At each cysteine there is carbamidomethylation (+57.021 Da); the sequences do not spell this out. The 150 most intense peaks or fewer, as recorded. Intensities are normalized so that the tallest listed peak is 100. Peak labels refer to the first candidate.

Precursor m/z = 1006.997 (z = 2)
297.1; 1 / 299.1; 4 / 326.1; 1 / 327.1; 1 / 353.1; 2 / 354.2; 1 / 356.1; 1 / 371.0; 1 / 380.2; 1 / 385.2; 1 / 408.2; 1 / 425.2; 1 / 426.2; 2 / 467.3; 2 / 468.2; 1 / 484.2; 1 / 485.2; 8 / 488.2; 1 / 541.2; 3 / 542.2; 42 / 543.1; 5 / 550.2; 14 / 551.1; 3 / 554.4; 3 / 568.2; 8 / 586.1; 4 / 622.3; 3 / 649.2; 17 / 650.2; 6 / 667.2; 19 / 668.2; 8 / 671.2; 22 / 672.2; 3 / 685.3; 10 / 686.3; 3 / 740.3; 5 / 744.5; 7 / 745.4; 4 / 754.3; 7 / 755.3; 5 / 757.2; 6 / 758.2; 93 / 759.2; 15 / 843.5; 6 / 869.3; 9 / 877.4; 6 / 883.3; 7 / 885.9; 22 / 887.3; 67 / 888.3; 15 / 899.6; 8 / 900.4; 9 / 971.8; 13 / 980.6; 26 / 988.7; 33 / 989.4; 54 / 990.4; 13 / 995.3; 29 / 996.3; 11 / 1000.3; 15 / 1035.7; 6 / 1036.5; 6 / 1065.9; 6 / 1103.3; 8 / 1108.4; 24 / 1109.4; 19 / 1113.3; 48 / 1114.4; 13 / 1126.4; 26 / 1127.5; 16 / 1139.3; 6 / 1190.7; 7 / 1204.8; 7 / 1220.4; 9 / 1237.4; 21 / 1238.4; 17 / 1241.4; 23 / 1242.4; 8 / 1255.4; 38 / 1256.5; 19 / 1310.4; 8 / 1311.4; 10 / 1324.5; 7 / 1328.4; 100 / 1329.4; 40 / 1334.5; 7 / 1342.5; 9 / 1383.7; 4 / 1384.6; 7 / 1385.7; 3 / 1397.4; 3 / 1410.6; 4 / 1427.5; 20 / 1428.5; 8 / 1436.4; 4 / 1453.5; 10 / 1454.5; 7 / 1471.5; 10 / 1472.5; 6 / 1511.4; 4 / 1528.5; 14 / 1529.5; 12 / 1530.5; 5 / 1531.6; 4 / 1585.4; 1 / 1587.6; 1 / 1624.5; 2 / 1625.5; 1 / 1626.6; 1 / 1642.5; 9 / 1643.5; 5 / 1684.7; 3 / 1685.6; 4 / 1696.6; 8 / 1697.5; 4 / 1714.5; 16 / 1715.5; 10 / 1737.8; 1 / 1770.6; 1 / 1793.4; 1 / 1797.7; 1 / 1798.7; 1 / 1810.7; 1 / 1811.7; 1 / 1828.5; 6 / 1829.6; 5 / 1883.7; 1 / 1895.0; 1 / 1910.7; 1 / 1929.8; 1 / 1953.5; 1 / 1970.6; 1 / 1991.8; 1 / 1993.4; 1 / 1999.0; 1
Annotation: y2 299.1 | y4 542.2 | y4+i 543.1 | b5-H2O 568.2 | b5 586.1 | b6-H2O 667.2 | y5 671.2 | y5+i 672.2 | b6 685.3 | b6+i 686.3 | y6-H2O 740.3 | b7-H2O 754.3 | y6 758.2 | y6+i 759.2 | y7-H2O 869.3 | b8-NH3 883.3 | y15^2 885.9 | y7 887.3 | y7+i 888.3 | b8 900.4 | b9-H2O 995.3 | y8 1000.3 | b10-H2O 1108.4 | y9 1113.3 | y9+i 1114.4 | b10 1126.4 | b10+i 1127.5 | b11-H2O 1237.4 | y10 1241.4 | y10+i 1242.4 | b11 1255.4 | b11+i 1256.5 | y11-H2O 1310.4 | y11-NH3 1311.4 | b12-H2O 1324.5 | y11 1328.4 | y11+i 1329.4 | b12 1342.5 | y12-NH3 1410.6 | y12 1427.5 | y12+i 1428.5 | b13-H2O 1453.5 | b13 1471.5 | b13+i 1472.5 | y13 or b14 1528.5 | y14-H2O 1624.5 | y14 1642.5 | y14+i 1643.5 | b15-H2O 1696.6 | b15 1714.5 | b15+i 1715.5 | b16 1828.5 | b16+i 1829.6
Peptide: ELQNTVSQLLESEGWNR(+10.01) (firm, 99%)
Molecular formula: C79[13C]6H135N21[15N]4O31; Matched intensity: 68%; Cleavages seen: 13 of 16; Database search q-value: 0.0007; Source protein: tRNA methyltransferase 10 homolog C (TRMT10C, Q7L0Y3); Precursor neutral mass: 2011.979 Da

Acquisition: The sample was prepared from Homo sapiens. Conditions of this sample: strain: 293T; material: cell lysate; extract: streptavidin affinity purification. Digested with trypsin. Measured on LTQ Orbitrap Velos. Low-resolution MS/MS; allow 0.5 m/z on fragment masses.